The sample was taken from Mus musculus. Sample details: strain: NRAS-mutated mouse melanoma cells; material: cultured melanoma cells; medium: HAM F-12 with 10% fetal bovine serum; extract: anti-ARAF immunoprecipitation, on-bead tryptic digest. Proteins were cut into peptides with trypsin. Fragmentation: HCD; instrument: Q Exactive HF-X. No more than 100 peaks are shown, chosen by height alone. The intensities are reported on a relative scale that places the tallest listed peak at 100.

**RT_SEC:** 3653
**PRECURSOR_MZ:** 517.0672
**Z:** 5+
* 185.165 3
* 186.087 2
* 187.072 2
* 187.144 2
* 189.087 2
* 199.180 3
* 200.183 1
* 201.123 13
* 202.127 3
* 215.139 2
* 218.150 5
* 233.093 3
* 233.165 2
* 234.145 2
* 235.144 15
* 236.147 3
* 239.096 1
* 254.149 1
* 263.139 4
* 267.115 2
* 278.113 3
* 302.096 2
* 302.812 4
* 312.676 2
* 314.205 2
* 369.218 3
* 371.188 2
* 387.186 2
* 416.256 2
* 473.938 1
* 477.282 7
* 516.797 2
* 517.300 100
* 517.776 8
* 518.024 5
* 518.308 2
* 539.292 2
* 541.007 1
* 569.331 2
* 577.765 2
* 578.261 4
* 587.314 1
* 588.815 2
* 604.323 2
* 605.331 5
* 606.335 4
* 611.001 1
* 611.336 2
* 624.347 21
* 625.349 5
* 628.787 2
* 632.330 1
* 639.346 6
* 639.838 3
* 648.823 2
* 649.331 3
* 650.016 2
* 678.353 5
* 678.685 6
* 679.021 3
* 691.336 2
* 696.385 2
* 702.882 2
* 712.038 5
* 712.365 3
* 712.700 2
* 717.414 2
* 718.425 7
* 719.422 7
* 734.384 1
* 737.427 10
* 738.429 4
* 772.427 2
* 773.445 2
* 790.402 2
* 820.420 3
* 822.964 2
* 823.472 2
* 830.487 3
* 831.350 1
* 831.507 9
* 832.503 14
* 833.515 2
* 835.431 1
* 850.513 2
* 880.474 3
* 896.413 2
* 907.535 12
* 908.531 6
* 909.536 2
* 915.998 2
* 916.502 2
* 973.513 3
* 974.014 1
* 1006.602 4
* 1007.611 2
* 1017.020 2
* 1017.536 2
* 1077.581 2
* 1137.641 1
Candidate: VYNATSDADLKEHMVGIIFSRSK
Match probability: 99%
Modified residues: none
Error: -0.4 ppm
Matched intensity: 40%
Cleavages seen: 15 of 22
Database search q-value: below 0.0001
Protein: E3 ubiquitin-protein ligase MYCBP2 (Mycbp2, Q7TPH6)
Location: 4010-4032
Protein's organism: Mus musculus
Measured neutral mass: 2580.300 Da
Stretches of unproven order: V1-Y2, N3-A4, L10-H13, S20-R21, S22-K23
Assignments: 234.145 is y2, 477.282 is y4, 624.347 is y5, 312.676 is y5^2+, 737.427 is y6, 369.218 is y6^2+, 850.513 is y7, 907.535 is y8, 1006.602 is y9, 1137.641 is y10, 569.331 is y10^2+, 822.964 is y14^2+, 880.474 is y15^2+, 587.314 is y15^3+, 915.998 is y16^2+, 611.001 is y16^3+, 973.513 is y17^2+, 1017.020 is y18^2+, 678.353 is y18^3+, 712.038 is y19^3+, 263.139 is b2, 719.422 is y6-18, 832.503 is y7-18, 235.144 is a2, 186.087 is NA internal, 187.072 is DA internal, 189.087 is TS internal, 278.113 is YN internal, 302.096 is DAD internal, 236.147 is a2 isotope, 611.336 is y16^3+ isotope, 625.349 is y5 isotope, 678.685 is y18^3+ isotope, 679.021 is y18^3+ 2nd isotope, 738.429 is y6 isotope, 823.472 is y14^2+ isotope, 908.531 is y8 isotope, 909.536 is y8 2nd isotope, 916.502 is y16^2+ isotope, 974.014 is y17^2+ isotope, 1007.611 is y9 isotope